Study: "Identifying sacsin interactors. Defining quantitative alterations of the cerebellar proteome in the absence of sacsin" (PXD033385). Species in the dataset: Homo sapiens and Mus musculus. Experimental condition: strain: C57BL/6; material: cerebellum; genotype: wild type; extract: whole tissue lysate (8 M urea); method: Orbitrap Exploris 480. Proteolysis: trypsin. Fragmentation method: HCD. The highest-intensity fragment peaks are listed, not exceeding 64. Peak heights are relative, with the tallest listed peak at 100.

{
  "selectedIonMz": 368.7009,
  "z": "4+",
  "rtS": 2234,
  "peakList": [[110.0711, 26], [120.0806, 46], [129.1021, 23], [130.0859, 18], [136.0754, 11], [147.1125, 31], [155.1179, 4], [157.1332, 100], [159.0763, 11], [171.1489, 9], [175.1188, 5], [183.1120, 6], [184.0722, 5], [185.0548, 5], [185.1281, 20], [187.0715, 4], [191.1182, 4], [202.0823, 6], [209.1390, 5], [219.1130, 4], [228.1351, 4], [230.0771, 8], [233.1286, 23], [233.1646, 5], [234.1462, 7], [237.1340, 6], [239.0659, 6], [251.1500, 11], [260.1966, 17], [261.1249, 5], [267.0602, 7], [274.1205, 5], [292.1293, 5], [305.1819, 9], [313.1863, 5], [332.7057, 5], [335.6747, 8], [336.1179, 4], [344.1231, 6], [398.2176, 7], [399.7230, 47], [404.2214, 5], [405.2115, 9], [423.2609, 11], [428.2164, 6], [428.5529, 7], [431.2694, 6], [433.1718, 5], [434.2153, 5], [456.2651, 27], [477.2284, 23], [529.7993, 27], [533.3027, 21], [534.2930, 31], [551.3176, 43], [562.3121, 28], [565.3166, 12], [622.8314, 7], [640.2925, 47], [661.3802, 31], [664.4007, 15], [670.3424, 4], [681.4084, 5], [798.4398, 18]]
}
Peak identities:
- imm. H, 110.0711
- imm. F, 120.0806
- y1-18, 129.1021
- y1-17, 130.0859
- y1, 147.1125
- b2, 228.1351
- internal FLH, 398.2176
- y6^2, 399.7230
- y3, 431.2694
- y7^2, 456.2651
- y8^2, 529.7993
- y4, 562.3121
- y9^2, 565.3166
- y10^2, 622.8314
- y5, 661.3802
- y6, 798.4398
Sequences that fit:
1) INDAFLHVMQRK, high
Calculated mass: 1470.7766 Da
Mass error: -1.4 ppm
Cleavages seen: 9 of 11
From protein: Quinone oxidoreductase-like protein 2 (Cryzl2, Q3UNZ8)
Stretches of unproven order: I1-N2, Q10-R11